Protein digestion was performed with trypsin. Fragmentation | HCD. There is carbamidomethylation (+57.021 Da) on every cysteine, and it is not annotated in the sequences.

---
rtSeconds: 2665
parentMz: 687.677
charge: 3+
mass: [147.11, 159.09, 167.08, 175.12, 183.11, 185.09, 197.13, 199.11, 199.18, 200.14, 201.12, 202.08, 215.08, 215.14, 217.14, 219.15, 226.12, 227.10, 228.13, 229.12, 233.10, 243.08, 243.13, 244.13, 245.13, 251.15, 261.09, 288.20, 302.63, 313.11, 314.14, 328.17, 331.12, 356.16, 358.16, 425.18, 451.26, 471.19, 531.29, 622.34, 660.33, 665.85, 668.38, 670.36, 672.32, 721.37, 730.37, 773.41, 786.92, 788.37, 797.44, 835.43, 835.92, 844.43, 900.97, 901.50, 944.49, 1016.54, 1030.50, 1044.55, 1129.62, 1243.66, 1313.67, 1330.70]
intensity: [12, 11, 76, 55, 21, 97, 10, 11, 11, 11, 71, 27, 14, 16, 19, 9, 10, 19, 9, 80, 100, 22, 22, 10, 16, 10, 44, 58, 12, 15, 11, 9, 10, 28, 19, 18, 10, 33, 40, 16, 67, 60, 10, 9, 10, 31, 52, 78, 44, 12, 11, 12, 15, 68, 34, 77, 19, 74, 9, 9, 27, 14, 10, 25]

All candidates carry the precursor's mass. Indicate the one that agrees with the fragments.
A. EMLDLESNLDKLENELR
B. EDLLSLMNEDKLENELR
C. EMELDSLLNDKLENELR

Best fit: A

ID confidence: very high
Annotated peaks: y1 = 175.12, y2 = 288.20, y4 = 531.29, y5 = 660.33, y6 = 773.41, y7(2+) = 451.26, y8 = 1016.54, y9 = 1129.62, y10 = 1243.66, y10(2+) = 622.34, y11 = 1330.70, y11(2+) = 665.85, y12(2+) = 730.37, y13(2+) = 786.92, y14(2+) = 844.43, y15(2+) = 900.97, b2 = 261.09, y11-NH3 = 1313.67, y12-H2O(2+) = 721.37, y14-H2O(2+) = 835.43, y14-NH3(2+) = 835.92, b2-H2O = 243.08, b3-H2O = 356.16, b4-H2O = 471.19, a2 = 233.10, int. NL-CO = 200.14, int. LD-CO = 201.12, int. SN = 202.08, int. LE-CO = 215.14, int. ML-CO = 217.14, int. NL = 228.13, int. LD = 229.12, int. LE = 243.13, int. DK = 244.13, int. ML = 245.13, int. ESN-H2O = 313.11, int. ESN = 331.12, int. DLE = 358.16